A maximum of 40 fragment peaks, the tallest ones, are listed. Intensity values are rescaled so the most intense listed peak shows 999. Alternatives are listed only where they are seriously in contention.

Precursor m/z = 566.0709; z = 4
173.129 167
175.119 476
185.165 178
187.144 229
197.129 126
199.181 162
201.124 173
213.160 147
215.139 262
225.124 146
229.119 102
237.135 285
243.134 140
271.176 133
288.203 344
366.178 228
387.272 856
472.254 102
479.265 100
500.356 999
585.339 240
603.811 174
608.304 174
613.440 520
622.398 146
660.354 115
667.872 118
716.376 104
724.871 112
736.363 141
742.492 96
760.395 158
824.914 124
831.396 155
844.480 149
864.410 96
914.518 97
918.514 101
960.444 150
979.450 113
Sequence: VHELEQQN[Deamidated]KVLEAELLVLR
Estimated probability: 90%
Lower-ranked matches: VHELEQQ[Deamidated]NKVLEAELLVLR, 5%
Formula: C100H169N27O32
Matched intensity: 70%
Stretches of unproven order: V1-H2, Q7-N8, K9-V10
Annotation (first sequence): 175.119 [y1]; 288.203 [y2]; 387.272 [y3]; 500.356 [y4]; 613.440 [y5]; 237.135 [b2]; 366.178 [b3]; 479.265 [b4]; 608.304 [b5]; 736.363 [b6]; 979.450 [b8]; 603.811 [b10++]; 660.354 [b11++]; 724.871 [b12++]; 760.395 [b13++]; 824.914 [b14++]; 271.176 [y2-NH3]; 185.165 [int. VL-CO]; 213.160 [int. VL]; 215.139 [int. EL-CO]; 225.124 [int. EL-H2O]; 243.134 [int. EL]

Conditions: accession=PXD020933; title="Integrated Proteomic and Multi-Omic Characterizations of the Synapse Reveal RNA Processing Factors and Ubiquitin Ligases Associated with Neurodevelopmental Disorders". Organisms in this study: Homo sapiens and Mus musculus. The sample: strain: hiPSC-derived induced neurons; material: induced neurons; time: 3 weeks; extract: postsynaptic density fraction. Protease: trypsin. MS2 spectra: HCD, acquired on Q Exactive.